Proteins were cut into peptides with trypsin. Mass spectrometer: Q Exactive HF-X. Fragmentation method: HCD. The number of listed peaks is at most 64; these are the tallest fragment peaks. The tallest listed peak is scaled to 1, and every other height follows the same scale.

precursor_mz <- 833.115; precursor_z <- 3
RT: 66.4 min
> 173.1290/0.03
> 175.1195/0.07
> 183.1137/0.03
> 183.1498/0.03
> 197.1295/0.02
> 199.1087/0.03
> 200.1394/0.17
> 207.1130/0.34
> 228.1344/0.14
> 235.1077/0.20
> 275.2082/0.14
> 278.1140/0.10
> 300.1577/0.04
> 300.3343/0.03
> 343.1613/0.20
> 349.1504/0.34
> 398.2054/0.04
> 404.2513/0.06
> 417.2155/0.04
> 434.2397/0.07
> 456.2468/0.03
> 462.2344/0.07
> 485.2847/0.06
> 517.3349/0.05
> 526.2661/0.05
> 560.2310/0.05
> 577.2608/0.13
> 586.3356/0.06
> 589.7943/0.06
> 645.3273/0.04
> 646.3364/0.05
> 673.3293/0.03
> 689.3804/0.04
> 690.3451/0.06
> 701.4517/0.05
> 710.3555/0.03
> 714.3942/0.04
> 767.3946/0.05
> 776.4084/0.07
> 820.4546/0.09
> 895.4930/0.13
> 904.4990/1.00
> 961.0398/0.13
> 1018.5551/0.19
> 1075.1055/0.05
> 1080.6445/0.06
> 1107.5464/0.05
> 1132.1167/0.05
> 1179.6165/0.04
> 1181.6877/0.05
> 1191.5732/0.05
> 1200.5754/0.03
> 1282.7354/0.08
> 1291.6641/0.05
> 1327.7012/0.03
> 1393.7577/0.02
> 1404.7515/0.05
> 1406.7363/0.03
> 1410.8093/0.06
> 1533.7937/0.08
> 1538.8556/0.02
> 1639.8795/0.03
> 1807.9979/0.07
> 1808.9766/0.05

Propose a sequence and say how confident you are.
#1 AYNIDIPATQQTTHIEALLEKK	0.99

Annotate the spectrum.
200.1394  internal NI-CO
207.1130  a2
228.1344  internal NI
235.1077  b2
275.2082  y2
278.1140  internal YN
343.1613  internal NID
349.1504  b3
398.2054  internal PATQ
404.2513  y3
434.2397  a4
456.2468  internal NIDI
462.2344  b4
517.3349  y4
560.2310  b5-NH3
577.2608  b5
690.3451  b6
701.4517  y6
820.4546  y14²⁺
895.4930  y16-H2O²⁺
904.4990  y16²⁺
961.0398  y17²⁺
1018.5551  y18²⁺
1075.1055  y19²⁺
1080.6445  y9
1132.1167  y20²⁺
1181.6877  y10
1282.7354  y11
1393.7577  y12-NH3
1538.8556  y13
1807.9979  y16

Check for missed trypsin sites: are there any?
Yes: after K21 (1 in all).

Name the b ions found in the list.
b2, b3, b4, b5 and b6.

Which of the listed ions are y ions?
y2, y3, y4, y6, y9, y10, y11, y13, y14, y16, y17, y18, y19 and y20.

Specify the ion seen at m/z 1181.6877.
Identity of m/z 1181.6877: y10 - the last 10 residues (THIEALLEKK), charge 1+.